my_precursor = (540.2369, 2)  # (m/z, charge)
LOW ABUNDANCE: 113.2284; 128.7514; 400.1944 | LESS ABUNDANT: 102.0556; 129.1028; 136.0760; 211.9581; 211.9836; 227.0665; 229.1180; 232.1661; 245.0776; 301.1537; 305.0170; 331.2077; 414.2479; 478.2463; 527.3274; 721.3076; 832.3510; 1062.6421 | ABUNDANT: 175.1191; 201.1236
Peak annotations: 102.0556 a1, 175.1191 y1, 227.0665 b2-H2O, 245.0776 b2, 331.2077 y3, 414.2479 y4-CH4SO, 478.2463 y4, 527.3274 y5-CH4SO
Candidates:
1. EDDELM[+15.9949]GVR, very high, 99%
Modified residues: oxidation on M6 | Elemental formula: C42H70N12O19S | Calculated mass: 1078.4601 Da | Error: -0.8 ppm | Intensity explained: 33% | Backbone bonds with an ion: 4 of 8 | From protein: DNA gyrase subunit A (gyrA, P05653) | Protein's organism: Bacillus subtilis | Neutral mass: 1078.459 Da

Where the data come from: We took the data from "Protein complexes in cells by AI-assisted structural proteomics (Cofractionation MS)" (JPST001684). The sample is from Bacillus subtilis subsp. subtilis str. 168. Digestion enzyme: trypsin. Acquisition was done on Q Exactive.